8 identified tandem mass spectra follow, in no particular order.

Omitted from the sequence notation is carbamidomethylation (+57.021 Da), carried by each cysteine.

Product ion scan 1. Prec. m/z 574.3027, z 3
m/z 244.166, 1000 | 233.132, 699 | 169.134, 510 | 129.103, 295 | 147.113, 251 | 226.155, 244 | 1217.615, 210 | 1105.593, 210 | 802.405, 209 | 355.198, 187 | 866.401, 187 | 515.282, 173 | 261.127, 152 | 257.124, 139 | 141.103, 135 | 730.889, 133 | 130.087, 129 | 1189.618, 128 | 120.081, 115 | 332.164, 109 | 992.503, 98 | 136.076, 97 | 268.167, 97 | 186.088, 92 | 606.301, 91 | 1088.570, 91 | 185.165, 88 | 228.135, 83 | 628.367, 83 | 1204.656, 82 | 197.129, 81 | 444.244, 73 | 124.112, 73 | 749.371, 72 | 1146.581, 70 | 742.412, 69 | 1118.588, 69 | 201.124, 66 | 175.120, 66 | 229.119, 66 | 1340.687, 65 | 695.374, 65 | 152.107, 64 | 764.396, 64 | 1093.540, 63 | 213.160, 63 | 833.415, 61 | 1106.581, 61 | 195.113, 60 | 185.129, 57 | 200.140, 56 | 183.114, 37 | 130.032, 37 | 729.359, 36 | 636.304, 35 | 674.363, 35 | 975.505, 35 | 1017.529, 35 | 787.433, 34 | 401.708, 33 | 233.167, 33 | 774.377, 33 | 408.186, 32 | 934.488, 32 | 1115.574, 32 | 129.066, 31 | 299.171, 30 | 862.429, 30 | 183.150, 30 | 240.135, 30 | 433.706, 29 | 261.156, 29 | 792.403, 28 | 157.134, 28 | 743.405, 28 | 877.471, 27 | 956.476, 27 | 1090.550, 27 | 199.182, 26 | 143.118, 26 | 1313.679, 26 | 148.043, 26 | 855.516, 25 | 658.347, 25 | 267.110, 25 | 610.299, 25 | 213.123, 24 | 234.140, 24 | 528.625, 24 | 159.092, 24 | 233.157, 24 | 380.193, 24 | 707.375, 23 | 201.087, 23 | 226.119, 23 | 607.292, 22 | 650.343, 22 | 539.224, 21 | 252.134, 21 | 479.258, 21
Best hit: M[+15.9949]IAGQVLDINLAAEPK + a sodium ion in place of a proton (+21.982 Da) (site open) (confidence 0.90)
Annotation: [(129.066, "int. AG"), (129.103, "y1-18"), (130.087, "y1-17"), (147.113, "y1"), (157.134, "int. IA-28"), (185.129, "int. IA"), (185.165, "int. VL-28"), (186.088, "int. GQ"), (197.129, "b2-64"), (200.140, "int. QV-28"), (201.087, "int. AE"), (213.160, "int. VL"), (226.155, "y2-18"), (228.135, "int. QV"), (233.132, "a2"), (244.166, "y2"), (257.124, "int. AGQ"), (261.127, "b2"), (268.167, "b3-64"), (299.171, "int. NLA"), (332.164, "b3"), (355.198, "y3-18"), (444.244, "y4"), (515.282, "y5"), (628.367, "y6"), (658.347, "y12-17^2+"), (695.374, "y13^2+"), (730.889, "y14^2+"), (742.412, "y7"), (787.433, "y15^2+"), (802.405, "b8-64"), (866.401, "b8"), (992.503, "y9"), (1088.570, "y10-17"), (1093.540, "b10"), (1105.593, "y10"), (1204.656, "y11")]

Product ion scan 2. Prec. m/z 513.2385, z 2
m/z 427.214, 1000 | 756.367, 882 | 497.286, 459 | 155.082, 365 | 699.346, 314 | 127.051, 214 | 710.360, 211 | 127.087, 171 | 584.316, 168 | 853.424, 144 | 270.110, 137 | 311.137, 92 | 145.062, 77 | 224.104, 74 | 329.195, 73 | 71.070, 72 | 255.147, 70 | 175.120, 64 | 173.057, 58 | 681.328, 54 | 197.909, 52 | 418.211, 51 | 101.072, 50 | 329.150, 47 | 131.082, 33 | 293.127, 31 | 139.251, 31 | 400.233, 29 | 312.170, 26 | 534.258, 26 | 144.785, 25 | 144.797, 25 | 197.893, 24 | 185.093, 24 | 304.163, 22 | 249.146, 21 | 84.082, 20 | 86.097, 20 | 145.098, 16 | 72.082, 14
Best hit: GDPGS[+27.9949]SPAGPR (confidence 0.90)
Annotation: [(127.087, "int. PG-28"), (145.062, "a2"), (155.082, "int. PG"), (173.057, "b2"), (175.120, "y1"), (185.093, "int. SP"), (249.146, "y5^2+"), (255.147, "y2-17"), (270.110, "b3"), (312.170, "y3-17"), (329.195, "y3"), (400.233, "y4"), (418.211, "y9-18^2+"), (427.214, "y9^2+"), (497.286, "y5"), (584.316, "y6"), (681.328, "y7-18"), (699.346, "y7"), (756.367, "y8"), (853.424, "y9")]

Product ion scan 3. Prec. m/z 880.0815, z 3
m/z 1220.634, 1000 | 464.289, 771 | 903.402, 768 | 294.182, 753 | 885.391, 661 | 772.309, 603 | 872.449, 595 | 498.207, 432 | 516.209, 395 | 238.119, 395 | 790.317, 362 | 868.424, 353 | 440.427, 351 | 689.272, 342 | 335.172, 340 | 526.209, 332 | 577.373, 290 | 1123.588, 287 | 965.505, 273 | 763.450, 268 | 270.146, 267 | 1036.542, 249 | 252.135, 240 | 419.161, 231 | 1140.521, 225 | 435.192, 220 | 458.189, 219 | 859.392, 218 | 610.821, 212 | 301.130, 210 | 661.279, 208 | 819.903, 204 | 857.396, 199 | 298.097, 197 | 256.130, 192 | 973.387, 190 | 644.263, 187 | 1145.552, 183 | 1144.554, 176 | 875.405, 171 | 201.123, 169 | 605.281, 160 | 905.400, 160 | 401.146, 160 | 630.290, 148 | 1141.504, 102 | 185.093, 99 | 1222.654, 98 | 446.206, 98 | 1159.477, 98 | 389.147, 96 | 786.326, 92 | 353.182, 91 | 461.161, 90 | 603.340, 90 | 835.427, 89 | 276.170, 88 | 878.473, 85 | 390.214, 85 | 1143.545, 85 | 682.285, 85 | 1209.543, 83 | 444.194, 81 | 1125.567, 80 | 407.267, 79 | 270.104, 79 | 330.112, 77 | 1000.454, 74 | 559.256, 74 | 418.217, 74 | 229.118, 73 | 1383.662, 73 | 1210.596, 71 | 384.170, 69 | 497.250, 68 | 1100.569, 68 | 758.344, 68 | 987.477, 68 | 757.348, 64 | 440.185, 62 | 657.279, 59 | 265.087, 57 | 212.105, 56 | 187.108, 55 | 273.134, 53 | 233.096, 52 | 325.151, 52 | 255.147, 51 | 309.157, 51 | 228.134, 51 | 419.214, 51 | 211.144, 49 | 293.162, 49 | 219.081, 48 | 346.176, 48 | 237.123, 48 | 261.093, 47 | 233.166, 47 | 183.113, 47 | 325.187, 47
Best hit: VECHYTLPPGTM[+31.9898]PSASDWIGIFK (confidence 0.90)
Annotation: [(185.093, "int. PS"), (201.123, "a2"), (211.144, "int. LP"), (229.118, "b2"), (233.096, "int. M[+31.9898]P-28"), (238.119, "int. PGT-18"), (252.135, "int. PPG"), (256.130, "int. PGT"), (261.093, "int. M[+31.9898]P"), (265.087, "int. TM[+31.9898]"), (270.104, "int. CH-28"), (273.134, "int. HY-28"), (276.170, "y2-18"), (294.182, "y2"), (298.097, "int. CH"), (301.130, "int. HY"), (353.182, "int. PPGT"), (389.147, "b3"), (407.267, "y3"), (419.161, "int. PGTM[+31.9898]"), (458.189, "int. PSASD"), (461.161, "int. CHY"), (464.289, "y4"), (516.209, "int. PPGTM[+31.9898]"), (526.209, "b4"), (577.373, "y5"), (610.821, "y11^2+"), (661.279, "a5"), (689.272, "b5"), (758.344, "b13^2+"), (763.450, "y6"), (772.309, "b6-18"), (790.317, "b6"), (819.903, "y15^2+"), (868.424, "y16^2+"), (875.405, "a7"), (878.473, "y7"), (885.391, "b7-18"), (903.402, "b7"), (965.505, "y8"), (1000.454, "b8"), (1036.542, "y9"), (1123.588, "y10"), (1125.567, "y20^2+"), (1220.634, "y11"), (1383.662, "y12")]

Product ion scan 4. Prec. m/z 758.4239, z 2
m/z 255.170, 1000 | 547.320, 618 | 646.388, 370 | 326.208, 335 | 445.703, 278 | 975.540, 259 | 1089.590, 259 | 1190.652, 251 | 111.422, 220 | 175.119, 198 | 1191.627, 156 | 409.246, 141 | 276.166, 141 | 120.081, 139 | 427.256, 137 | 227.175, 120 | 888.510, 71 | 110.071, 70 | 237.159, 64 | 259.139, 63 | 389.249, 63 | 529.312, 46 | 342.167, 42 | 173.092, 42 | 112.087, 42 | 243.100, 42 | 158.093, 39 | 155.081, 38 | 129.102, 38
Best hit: [+27.9949]-ILATNSELVGTLTR (confidence 0.85); other (confidence 0.15)
Annotation: [(112.087, "immonium R-17"), (155.081, "int. AT-18"), (158.093, "y1-17"), (173.092, "int. AT"), (175.119, "y1"), (227.175, "a2"), (237.159, "b2-18"), (255.170, "b2"), (259.139, "y2-17"), (276.166, "y2"), (326.208, "b3"), (389.249, "y3"), (409.246, "b4-18"), (427.256, "b4"), (529.312, "y5-18"), (547.320, "y5"), (646.388, "y6"), (888.510, "y8"), (975.540, "y9"), (1089.590, "y10")]

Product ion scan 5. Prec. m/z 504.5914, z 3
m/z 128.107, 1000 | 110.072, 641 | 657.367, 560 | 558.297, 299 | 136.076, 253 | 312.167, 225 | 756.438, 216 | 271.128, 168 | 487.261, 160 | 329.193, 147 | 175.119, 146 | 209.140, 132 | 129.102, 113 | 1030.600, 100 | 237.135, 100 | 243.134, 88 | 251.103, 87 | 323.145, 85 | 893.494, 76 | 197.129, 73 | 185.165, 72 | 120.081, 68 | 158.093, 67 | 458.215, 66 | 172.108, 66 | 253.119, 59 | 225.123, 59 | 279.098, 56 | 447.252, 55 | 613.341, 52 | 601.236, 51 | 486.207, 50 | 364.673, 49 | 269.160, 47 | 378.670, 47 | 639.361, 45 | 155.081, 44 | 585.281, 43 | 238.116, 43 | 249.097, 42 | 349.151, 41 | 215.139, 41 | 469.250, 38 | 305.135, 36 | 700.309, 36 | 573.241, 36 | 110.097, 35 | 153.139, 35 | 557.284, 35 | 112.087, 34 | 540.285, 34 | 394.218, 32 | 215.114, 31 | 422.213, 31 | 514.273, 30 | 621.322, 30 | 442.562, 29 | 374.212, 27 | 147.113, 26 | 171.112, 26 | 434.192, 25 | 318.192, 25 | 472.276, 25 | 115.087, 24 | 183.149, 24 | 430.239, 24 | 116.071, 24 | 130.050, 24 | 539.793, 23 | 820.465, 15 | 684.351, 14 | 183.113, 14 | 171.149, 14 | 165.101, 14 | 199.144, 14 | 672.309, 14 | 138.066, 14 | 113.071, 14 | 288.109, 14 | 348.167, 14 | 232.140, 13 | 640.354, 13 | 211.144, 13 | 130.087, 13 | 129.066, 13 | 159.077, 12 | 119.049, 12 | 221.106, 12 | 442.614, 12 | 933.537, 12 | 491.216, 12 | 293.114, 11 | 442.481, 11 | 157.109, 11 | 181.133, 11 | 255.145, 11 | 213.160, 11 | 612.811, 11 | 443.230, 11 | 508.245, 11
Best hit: [+42.0106]-LDYGQHVVAGTPGR (confidence 0.85); other (confidence 0.15)
Annotation: [(110.072, "immonium H"), (112.087, "immonium R-17"), (128.107, "a1"), (129.066, "int. AG"), (136.076, "immonium Y"), (155.081, "int. PG"), (157.109, "y1-18"), (158.093, "y1-17"), (159.077, "int. GT"), (165.101, "y3^2+"), (171.112, "int. VA"), (171.149, "int. VV-28"), (175.119, "y1"), (199.144, "int. VV"), (209.140, "int. HV-28"), (215.114, "y2-17"), (232.140, "y2"), (237.135, "int. HV"), (243.134, "a2"), (251.103, "int. DY-28"), (253.119, "b2-18"), (271.128, "b2"), (279.098, "int. DY"), (312.167, "y3-17"), (323.145, "int. GQH"), (329.193, "y3"), (349.151, "int. YGQ"), (378.670, "b6^2+"), (422.213, "int. GQHV"), (430.239, "y4"), (434.192, "b3"), (447.252, "y9^2+"), (469.250, "y5-18"), (486.207, "int. YGQH"), (487.261, "y5"), (491.216, "b4"), (539.793, "y11^2+"), (540.285, "y6-18"), (558.297, "y6"), (612.811, "y12-17^2+"), (621.322, "y12^2+"), (639.361, "y7-18"), (657.367, "y7"), (756.438, "y8"), (893.494, "y9")]

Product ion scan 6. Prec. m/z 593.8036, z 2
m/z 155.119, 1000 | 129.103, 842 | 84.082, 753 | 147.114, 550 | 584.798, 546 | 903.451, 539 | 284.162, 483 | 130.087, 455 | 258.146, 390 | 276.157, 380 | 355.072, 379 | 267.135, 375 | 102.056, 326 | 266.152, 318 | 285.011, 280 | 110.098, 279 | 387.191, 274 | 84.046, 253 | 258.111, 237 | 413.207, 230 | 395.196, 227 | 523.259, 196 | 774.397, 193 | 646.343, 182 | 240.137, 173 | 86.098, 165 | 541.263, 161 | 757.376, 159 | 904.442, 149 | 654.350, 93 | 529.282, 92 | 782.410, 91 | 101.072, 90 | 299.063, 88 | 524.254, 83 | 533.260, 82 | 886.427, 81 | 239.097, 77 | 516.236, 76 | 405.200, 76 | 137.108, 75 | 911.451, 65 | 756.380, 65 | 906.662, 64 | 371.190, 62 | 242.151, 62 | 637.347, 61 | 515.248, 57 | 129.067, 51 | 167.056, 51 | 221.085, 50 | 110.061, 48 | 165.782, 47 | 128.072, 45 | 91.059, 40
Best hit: [+26.0157]-EKEQLQEEK (confidence 0.90)
Annotation: [(84.046, "immonium E-18"), (84.082, "immonium K-17"), (86.098, "immonium L/I"), (101.072, "immonium Q"), (102.056, "immonium E"), (128.072, "a1"), (129.103, "y1-18"), (130.087, "y1-17"), (147.114, "y1"), (242.151, "int. QL"), (258.111, "int. EQ"), (258.146, "y2-18"), (266.152, "b2-18"), (267.135, "y4^2+"), (276.157, "y2"), (284.162, "b2"), (387.191, "y3-18"), (395.196, "b3-18"), (405.200, "y3"), (413.207, "b3"), (515.248, "y4-18"), (516.236, "y4-17"), (523.259, "b4-18"), (533.260, "y4"), (541.263, "b4"), (584.798, "precursor-18^2+"), (646.343, "y5"), (654.350, "b5"), (757.376, "y6-17"), (774.397, "y6"), (782.410, "b6"), (886.427, "y7-17"), (903.451, "y7"), (911.451, "b7")]

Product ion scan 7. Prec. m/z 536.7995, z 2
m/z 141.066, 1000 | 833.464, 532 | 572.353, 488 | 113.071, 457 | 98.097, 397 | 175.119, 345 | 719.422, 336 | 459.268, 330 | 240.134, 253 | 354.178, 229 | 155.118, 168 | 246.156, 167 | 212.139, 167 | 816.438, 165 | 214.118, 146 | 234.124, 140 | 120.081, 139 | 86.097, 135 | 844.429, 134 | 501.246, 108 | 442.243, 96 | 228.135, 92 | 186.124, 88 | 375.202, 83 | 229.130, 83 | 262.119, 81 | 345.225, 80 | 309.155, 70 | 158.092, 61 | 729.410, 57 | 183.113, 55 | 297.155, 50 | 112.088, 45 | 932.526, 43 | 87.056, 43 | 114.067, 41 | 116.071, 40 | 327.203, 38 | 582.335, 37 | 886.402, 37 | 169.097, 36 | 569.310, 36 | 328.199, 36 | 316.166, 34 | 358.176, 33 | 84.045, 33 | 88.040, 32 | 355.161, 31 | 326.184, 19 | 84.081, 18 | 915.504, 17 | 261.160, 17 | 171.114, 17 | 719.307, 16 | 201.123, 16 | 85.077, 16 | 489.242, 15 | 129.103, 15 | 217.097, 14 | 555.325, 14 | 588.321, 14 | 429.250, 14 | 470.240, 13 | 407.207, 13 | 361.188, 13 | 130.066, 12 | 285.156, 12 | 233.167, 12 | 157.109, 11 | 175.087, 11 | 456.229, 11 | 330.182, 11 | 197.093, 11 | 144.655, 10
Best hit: [+26.0157]-GGVNFLNVAR (confidence 0.90)
Annotation: [(84.045, "b1"), (86.097, "immonium L/I"), (87.056, "immonium N"), (112.088, "immonium R-17"), (113.071, "a2"), (120.081, "immonium F"), (141.066, "b2"), (157.109, "y1-18"), (158.092, "y1-17"), (171.114, "int. VA"), (175.119, "y1"), (186.124, "int. VN-28"), (212.139, "a3"), (214.118, "int. VN"), (228.135, "int. LN"), (229.130, "y2-17"), (233.167, "int. FL-28"), (234.124, "int. NF-28"), (240.134, "b3"), (246.156, "y2"), (261.160, "int. FL"), (262.119, "int. NF"), (285.156, "int. NVA"), (326.184, "a4"), (327.203, "int. LNV"), (328.199, "y3-17"), (345.225, "y3"), (354.178, "b4"), (361.188, "int. VNF"), (375.202, "int. NFL"), (442.243, "y4-17"), (459.268, "y4"), (501.246, "b5"), (555.325, "y5-17"), (572.353, "y5"), (719.422, "y6"), (816.438, "y7-17"), (833.464, "y7"), (915.504, "y8-17"), (932.526, "y8")]

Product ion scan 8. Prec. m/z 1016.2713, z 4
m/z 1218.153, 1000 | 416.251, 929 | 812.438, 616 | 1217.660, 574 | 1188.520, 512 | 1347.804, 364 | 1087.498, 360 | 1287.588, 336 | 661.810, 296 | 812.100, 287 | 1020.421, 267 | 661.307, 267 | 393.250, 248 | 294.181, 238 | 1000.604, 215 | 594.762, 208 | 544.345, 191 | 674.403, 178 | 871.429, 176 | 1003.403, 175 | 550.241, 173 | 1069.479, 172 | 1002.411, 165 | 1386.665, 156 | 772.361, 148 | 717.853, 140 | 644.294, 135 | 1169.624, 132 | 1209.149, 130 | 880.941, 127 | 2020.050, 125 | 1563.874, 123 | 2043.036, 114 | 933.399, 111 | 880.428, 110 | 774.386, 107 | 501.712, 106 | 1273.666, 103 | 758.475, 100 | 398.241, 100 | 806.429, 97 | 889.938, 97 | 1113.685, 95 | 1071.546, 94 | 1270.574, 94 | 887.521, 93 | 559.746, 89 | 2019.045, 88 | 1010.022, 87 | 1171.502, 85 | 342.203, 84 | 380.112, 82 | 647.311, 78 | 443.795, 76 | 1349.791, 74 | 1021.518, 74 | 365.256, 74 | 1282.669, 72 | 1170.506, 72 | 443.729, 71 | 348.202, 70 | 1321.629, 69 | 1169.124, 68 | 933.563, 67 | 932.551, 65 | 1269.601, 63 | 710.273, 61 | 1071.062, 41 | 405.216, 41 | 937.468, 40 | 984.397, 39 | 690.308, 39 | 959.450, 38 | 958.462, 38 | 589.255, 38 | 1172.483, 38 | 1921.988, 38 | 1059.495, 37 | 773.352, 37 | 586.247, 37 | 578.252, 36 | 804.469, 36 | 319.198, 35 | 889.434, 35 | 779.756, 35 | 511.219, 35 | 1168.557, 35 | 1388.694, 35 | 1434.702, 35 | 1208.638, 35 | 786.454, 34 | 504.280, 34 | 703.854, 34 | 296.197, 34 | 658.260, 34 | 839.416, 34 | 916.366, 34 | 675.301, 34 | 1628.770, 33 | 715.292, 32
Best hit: AFGPSETNESPAVVLEPPVVSM[+31.9898]EVSEPHILETLKPATK (confidence 0.85); other (confidence 0.15)
Annotation: [(294.181, "int. PPV"), (296.197, "int. PVV"), (319.198, "y3"), (342.203, "int. VLE"), (348.202, "int. PHI"), (380.112, "int. SM[+31.9898]E"), (393.250, "int. PPVV"), (398.241, "y4-18"), (416.251, "y4"), (544.345, "y5"), (589.255, "b6"), (674.403, "y12^2+"), (675.301, "int. PVVSM[+31.9898]E"), (690.308, "b7"), (758.475, "y7"), (779.756, "y21^3+"), (812.100, "y22^3+"), (812.438, "y22^3+ M+1"), (887.521, "y8"), (916.366, "b9-17"), (933.399, "b9"), (1000.604, "y9"), (1002.411, "b10-18"), (1003.403, "b10-17"), (1020.421, "b10"), (1021.518, "y18^2+"), (1071.062, "y19^2+"), (1113.685, "y10"), (1169.124, "y21^2+"), (1169.624, "y21^2+ M+1"), (1170.506, "b12-18"), (1171.502, "b12-17"), (1188.520, "b12"), (1208.638, "y22-18^2+"), (1209.149, "y22-17^2+"), (1217.660, "y22^2+"), (1218.153, "y22^2+ M+1"), (1270.574, "b13-17"), (1273.666, "y23-17^2+"), (1287.588, "b13"), (1347.804, "y12"), (1386.665, "b14"), (1563.874, "y14"), (1628.770, "b16")]

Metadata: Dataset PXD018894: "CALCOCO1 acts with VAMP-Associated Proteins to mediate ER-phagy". This one is from Homo sapiens. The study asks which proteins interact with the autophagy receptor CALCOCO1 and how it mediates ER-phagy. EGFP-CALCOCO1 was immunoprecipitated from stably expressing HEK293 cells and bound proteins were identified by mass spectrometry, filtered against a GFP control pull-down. Peptides were generated by digestion with trypsin. Recorded with HCD fragmentation (instrument: Q Exactive).